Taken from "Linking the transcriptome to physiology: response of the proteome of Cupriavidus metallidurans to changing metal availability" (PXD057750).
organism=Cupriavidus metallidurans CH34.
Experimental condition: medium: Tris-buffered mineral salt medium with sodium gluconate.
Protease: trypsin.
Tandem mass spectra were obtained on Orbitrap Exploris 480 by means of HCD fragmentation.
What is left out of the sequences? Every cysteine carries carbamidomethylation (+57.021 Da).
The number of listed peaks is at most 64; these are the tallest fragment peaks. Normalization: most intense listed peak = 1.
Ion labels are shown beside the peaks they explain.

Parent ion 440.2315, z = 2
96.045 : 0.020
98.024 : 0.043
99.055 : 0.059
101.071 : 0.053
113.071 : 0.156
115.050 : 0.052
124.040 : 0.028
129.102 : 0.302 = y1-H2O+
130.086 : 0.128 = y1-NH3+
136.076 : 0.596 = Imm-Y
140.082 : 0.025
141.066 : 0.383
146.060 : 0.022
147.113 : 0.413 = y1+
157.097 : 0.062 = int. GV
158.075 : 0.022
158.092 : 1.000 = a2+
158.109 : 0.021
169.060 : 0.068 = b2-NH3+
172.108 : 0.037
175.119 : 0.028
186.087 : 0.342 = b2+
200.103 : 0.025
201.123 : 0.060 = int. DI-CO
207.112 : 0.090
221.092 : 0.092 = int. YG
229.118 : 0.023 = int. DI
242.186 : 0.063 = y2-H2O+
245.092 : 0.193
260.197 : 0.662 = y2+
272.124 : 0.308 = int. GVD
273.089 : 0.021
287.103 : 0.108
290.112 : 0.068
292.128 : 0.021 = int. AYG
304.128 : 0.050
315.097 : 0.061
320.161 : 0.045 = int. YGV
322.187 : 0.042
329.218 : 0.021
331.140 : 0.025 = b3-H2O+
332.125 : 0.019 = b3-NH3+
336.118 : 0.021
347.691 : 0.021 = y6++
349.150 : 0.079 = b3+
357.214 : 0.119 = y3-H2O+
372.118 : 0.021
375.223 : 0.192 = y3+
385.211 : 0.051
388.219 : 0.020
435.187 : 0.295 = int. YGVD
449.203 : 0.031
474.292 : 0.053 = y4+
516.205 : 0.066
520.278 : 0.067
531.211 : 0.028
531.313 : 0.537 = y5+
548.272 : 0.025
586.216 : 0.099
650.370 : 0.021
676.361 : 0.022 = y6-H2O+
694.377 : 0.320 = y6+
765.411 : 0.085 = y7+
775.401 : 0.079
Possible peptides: {"NAYGVDIK": "99%"}
Modifications: none
Elemental formula: C39H62N10O13
Theoretical neutral mass: 878.4498 Da
Backbone bonds with an ion: 7 of 7
From protein: Thiol peroxidase (tpx, Q1LIT6)
Order taken from the database: none